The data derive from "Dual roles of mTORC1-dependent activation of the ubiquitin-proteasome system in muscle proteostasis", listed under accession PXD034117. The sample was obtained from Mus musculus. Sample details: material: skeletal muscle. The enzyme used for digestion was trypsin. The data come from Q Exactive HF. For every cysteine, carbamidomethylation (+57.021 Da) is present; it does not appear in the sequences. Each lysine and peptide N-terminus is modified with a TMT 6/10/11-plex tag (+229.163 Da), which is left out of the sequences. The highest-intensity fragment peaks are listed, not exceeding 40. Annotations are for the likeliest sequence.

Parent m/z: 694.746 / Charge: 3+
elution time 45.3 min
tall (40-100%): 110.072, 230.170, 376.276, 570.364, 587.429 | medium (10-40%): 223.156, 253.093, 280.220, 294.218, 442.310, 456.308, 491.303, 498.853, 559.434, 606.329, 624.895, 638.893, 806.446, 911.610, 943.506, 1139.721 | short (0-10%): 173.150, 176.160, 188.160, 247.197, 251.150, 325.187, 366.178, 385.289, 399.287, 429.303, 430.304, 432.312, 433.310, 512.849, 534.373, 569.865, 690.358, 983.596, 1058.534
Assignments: 110.072: Imm-H, 223.156: int. HL-CO, 230.170: whole tag, 251.150: int. HL, 253.093: int. DH, 294.218: b1++, 325.187: int. PLN, 366.178: int. IDH, 376.276: y1, 399.287: b3++, 456.308: b4++, 491.303: y2, 512.849: b5++, 559.434: a1, 570.364: b6++, 587.429: b1, 606.329: y3, 638.893: b7++, 690.358: int. PLNIDH, 806.446: y5, 911.610: b4, 943.506: y6, 1058.534: y7, 1139.721: b6
Match: KPLNIDHLSDDK
Match probability: 99%
Matched intensity: 84% | Cleavages seen: 9 of 11 | Species: Mus musculus | Stretches of unproven order: P2-L3, L8-S9